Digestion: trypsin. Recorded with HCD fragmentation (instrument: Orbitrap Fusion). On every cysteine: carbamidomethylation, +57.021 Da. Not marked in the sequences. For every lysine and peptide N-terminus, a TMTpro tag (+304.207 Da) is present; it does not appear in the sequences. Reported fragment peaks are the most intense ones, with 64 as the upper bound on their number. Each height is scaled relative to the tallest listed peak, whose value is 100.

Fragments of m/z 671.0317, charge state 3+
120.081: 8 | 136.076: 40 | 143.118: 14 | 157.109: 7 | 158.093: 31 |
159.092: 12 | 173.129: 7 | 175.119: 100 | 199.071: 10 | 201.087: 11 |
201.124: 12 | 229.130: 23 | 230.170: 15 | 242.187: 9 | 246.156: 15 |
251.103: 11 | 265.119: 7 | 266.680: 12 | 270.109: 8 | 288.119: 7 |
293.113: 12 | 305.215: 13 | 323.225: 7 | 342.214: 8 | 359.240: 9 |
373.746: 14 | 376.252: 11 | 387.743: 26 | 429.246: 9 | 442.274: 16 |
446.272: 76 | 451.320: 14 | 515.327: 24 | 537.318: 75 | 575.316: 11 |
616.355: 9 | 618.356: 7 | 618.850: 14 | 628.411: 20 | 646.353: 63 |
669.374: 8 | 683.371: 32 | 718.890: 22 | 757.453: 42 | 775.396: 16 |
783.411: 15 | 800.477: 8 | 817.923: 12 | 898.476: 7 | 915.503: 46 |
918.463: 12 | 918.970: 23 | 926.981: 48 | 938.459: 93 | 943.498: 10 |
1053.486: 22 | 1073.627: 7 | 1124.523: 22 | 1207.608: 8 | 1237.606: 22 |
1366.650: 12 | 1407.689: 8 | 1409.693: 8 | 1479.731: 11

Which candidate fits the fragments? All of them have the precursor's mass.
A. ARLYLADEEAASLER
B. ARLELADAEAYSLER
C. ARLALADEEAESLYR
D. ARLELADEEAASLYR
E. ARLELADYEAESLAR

Select E (ARLELADYEAESLAR). Matched b and y ions stand at 13 for A, 14 for B, 7 for C, 14 for D and 23 for E.

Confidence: 99%
Interpreted peaks: 175.119 = y1 | 938.459 = y8 | 446.272 = y4 | 537.318 = b7(2+) | 646.353 = y6 | 757.453 = b4-17 | 136.076 = Imm-Y | 683.371 = b9(2+) | 158.093 = y1-17 | 387.743 = b4(2+) | 515.327 = b2-17 | 229.130 = y2-17 | 1124.523 = y10 | 1053.486 = y9 | 718.890 = b10(2+) | 1237.606 = y11 | 628.411 = b3-17 | 775.396 = y7 | 783.411 = b11(2+) | 246.156 = y2 | 618.850 = b8(2+) | 305.215 = cleaved tag | 266.680 = b2(2+) | 817.923 = b12-18(2+) | 1366.650 = y12 | 293.113 = YE internal | 201.124 = SL internal | 1479.731 = y13 | 201.087 = EA internal | 575.316 = y5 | 376.252 = b1 | 429.246 = y4-17 | 359.240 = y3 | 342.214 = y3-17 | 270.109 = AES-18 internal | 288.119 = AES internal | 173.129 = SL-28 internal | 323.225 = b3(2+) | 1073.627 = b7 | 157.109 = y1-18 | 265.119 = YE-28 internal